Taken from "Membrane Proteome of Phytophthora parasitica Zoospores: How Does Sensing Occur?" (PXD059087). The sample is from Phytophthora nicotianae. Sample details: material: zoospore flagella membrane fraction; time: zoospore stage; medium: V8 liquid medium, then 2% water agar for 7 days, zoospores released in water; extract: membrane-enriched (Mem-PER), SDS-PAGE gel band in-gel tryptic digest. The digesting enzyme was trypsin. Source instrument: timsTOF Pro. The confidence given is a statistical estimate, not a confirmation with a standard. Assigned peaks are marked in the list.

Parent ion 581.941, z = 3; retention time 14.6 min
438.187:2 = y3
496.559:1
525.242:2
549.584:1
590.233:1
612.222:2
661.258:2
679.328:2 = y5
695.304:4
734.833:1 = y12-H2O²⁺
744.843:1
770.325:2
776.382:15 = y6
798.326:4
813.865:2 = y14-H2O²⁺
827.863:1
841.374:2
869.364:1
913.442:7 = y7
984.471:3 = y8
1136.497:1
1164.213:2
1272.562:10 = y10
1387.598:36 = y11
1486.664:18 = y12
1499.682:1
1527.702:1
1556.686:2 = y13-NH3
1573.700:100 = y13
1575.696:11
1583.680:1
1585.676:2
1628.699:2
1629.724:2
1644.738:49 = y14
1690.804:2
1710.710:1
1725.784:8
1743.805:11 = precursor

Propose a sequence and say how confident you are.
VASVDC(+57.02)QAHPQLC(+57.02)MK
Match probability: 0.99
Other candidates: none close